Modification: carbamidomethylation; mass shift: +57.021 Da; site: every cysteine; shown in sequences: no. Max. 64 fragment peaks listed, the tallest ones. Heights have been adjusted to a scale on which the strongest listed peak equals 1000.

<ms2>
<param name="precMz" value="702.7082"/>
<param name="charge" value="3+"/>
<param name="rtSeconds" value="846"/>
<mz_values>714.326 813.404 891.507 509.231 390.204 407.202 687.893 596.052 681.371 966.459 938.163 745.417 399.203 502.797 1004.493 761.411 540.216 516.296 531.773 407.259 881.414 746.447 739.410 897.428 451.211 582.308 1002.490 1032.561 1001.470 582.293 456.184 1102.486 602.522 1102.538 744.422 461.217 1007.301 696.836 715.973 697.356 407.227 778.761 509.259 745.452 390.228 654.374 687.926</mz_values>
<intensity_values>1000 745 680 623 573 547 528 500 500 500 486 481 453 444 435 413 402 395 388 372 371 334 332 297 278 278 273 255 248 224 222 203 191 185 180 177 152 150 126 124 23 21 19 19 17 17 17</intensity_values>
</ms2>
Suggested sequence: FPSHIVPILTSTVIECHR
Confidence: 0.90
Precursor mass error: -3.0 ppm | Share of listed intensity explained: 39%
Fragment ions: 407.202 y6^2 | 451.211 b4-H2O | 502.797 b9^2 | 582.308 b5 | 681.371 b6 | 687.893 b13-H2O^2 | 714.326 y5 | 744.422 b14-H2O^2 | 813.404 y6 | 891.507 b8 | 897.428 y7-NH3 | 1001.470 y8 | 1102.538 y9

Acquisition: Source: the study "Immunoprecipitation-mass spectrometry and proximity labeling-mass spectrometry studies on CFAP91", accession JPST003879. The sample is from Mus musculus. Recorded for this sample: method: nanoLC-MS/MS, timsTOF Pro. Cleaved with trypsin.